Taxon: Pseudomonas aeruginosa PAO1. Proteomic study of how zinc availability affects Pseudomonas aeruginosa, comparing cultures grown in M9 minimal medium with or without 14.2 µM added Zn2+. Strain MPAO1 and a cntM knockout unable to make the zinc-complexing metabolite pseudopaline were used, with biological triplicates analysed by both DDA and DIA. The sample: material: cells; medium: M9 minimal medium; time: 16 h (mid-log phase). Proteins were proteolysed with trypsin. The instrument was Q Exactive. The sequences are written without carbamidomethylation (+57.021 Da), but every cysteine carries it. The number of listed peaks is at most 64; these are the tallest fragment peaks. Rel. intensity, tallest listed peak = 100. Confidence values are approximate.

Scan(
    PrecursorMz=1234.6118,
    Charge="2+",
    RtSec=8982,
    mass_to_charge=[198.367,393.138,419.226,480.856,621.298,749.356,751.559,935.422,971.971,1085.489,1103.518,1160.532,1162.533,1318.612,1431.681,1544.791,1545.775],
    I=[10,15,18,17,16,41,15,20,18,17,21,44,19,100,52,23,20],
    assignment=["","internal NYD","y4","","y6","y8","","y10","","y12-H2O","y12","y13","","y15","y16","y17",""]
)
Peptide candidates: {"AVYNYDVVILGTGPAGEGAAMNASK": "highly likely, 90%"}
Mods: none
Formula: C108H170N28O36S
Calculated monoisotopic mass: 2467.2053 Da
Backbone bonds with an ion: 9 of 24
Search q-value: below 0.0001
Protein match: Soluble pyridine nucleotide transhydrogenase (sthA, P57112)
Position in protein: 2-26
Residues the ladder does not order: A1-V8, G11-T12, P14-A15, G16-E17, G18-A19, A20-M21, N22-K25